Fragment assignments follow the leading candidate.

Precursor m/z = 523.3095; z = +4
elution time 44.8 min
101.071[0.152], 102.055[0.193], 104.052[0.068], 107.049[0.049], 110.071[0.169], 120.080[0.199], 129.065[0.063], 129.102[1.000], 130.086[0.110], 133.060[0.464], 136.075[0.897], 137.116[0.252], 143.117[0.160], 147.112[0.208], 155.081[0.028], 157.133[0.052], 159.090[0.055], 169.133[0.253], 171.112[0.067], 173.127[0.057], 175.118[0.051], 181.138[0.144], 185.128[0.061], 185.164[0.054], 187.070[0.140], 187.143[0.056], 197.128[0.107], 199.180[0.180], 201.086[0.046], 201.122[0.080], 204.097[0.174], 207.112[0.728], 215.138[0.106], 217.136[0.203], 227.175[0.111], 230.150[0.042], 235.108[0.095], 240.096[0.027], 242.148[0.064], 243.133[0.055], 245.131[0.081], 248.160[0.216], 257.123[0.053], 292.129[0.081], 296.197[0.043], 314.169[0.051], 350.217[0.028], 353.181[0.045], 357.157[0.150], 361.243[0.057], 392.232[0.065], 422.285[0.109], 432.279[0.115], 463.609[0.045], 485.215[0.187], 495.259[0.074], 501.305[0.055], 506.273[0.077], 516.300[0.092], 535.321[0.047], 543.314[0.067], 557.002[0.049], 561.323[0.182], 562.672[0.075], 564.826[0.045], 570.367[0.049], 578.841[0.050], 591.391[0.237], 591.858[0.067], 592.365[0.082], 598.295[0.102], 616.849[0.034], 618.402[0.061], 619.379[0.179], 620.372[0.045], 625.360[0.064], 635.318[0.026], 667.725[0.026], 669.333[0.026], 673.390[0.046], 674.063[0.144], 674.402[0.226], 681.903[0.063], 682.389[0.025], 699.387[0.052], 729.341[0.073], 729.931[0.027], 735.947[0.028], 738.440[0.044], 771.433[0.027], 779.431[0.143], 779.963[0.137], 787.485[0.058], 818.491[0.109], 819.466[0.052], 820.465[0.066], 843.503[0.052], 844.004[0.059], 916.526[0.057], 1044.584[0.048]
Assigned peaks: 147.112 = y1 +K, 248.160 = y2 +T, 361.243 = y3 +L, 432.279 = y4 +A, 561.323 = y5 +E, 674.402 = y6 +L, 787.485 = y7 +L, 916.526 = y8 +E, 1044.584 = y9 +Q, 735.947 = y13++, 843.503 = y15++ +KS, 562.672 = y15+++, 619.379 = y17+++ +GL, 235.108 = b2 +AY, 292.129 = b3 +G, 392.232 = b11+++, 129.102 = y1-H2O, 130.086 = y1-NH3, 230.150 = y2-H2O, 543.314 = y5-H2O, 578.841 = b11-H2O++, 207.112 = a2, 314.169 = internal-LEA, 101.071 = imm Q, 102.055 = imm E, 136.075 = imm Y, 844.004 = y15++ 13C
Suggested sequence: AYGLKSGLKKQELLEALTK, 0.99
Modified residues: none | Elemental formula: C95H164N24O28 | Monoisotopic mass: 2089.2147 Da | Error: -2.8 ppm | Share of listed intensity explained: 44% | From protein: X-ray repair cross-complementing protein 6 (XRCC6, P12956) | Residues: 587-605 | Order taken from the database: A1-Y2, K5-S6, G7-K10

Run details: Species sampled: Homo sapiens. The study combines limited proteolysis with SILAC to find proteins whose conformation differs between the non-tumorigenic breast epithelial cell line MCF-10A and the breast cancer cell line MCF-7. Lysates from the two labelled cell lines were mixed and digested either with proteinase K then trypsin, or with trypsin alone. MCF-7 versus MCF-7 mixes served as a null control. Digestion was done with trypsin. Fragmentation used: HCD.